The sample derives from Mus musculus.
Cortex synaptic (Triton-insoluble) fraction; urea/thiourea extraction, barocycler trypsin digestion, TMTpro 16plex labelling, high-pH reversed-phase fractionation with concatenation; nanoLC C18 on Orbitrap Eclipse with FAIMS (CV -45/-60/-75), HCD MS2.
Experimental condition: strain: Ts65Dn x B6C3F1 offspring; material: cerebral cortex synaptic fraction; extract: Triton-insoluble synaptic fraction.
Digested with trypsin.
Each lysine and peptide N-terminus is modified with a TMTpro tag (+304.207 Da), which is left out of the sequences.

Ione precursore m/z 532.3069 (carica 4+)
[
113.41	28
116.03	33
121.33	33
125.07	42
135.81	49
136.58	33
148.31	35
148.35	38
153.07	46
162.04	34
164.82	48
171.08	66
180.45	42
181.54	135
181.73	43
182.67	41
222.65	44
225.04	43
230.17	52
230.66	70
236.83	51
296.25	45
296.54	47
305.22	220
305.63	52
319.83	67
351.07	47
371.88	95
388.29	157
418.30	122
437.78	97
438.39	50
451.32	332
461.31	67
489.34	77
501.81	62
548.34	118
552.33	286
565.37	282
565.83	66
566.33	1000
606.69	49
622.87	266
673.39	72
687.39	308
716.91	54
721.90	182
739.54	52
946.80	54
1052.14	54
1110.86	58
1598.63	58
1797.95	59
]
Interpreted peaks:
m/z 305.22: intact tag
m/z 418.30: b1
m/z 437.78: b5^2+
m/z 451.32: y1
m/z 489.34: b2
m/z 501.81: b6^2+
m/z 548.34: y2-NH3
m/z 565.37: y2
m/z 566.33: b7^2+
m/z 622.87: b8^2+
m/z 687.39: b9^2+
m/z 721.90: b10-H2O^2+
Proposed peptide: LATQRQEIESTNK
ID confidence: secure
Modified residues: only the fixed ones
Error: -0.2 ppm
Matched intensity: 55%
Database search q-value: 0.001
Protein match: Intersectin-1 (Itsn1, Q9Z0R4)
Organism: Mus musculus
Precursor neutral mass: 2125.198 Da